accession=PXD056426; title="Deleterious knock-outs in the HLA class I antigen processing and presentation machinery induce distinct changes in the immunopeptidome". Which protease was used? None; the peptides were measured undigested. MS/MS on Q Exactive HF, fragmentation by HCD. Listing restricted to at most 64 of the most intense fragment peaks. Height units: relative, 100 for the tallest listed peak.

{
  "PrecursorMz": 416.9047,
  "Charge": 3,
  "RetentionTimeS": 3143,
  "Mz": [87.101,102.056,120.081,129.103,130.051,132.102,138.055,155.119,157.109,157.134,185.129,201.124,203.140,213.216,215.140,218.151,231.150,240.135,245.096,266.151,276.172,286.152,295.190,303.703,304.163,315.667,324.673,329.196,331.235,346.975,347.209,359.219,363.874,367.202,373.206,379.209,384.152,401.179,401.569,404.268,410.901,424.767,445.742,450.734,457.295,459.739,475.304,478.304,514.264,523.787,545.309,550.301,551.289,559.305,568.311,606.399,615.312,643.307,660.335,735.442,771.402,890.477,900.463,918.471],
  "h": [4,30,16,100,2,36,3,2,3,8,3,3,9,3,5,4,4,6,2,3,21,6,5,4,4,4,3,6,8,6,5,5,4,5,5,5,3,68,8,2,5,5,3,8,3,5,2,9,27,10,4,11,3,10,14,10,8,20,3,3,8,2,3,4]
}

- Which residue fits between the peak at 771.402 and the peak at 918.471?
  With a residue mass of 147.068, phenylalanine (F) matches the gap of 147.069.

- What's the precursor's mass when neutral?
  1247.692 Da, from (m/z − 1.00728) × 3.

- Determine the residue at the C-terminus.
  The residue is leucine or isoleucine (L/I).

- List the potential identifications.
  REDLEKFKAL
Confidence: 99%

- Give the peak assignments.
  401.179 is b_3, 132.102 is y_1, 102.056 is imm E, 514.264 is b_4, 276.172 is int. KF, 643.307 is b_5, 120.081 is imm F, 550.301 is b_9-H2O++, 606.399 is y_5, 523.787 is b_8++, 559.305 is b_9++, 478.304 is y_4, 203.140 is y_2, 771.402 is b_6, 331.235 is y_3, 615.312 is a_5, 450.734 is b_7-H2O++, 286.152 is b_2, 359.219 is y_6-H2O++, 295.190 is y_5-NH3++, 347.209 is int. FKA, 459.739 is b_7++, 424.767 is y_7++, 410.901 is p-H2O+++, 918.471 is b_7, 303.703 is y_5++, 384.152 is b_3-NH3, 185.129 is y_2-H2O, 900.463 is b_7-H2O, 735.442 is y_6, 404.268 is int. KFK, 475.304 is int. KFKA, 890.477 is a_7

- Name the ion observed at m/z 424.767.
  The ion y_7++ accounts for m/z 424.767: the last 7 residues (LEKFKAL), charge 2+.

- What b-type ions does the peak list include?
  b2, b3, b4, b5, b6, b7, b8 and b9.

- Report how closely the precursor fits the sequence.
  Error +3.9 ppm vs. calculated m/z 416.9031.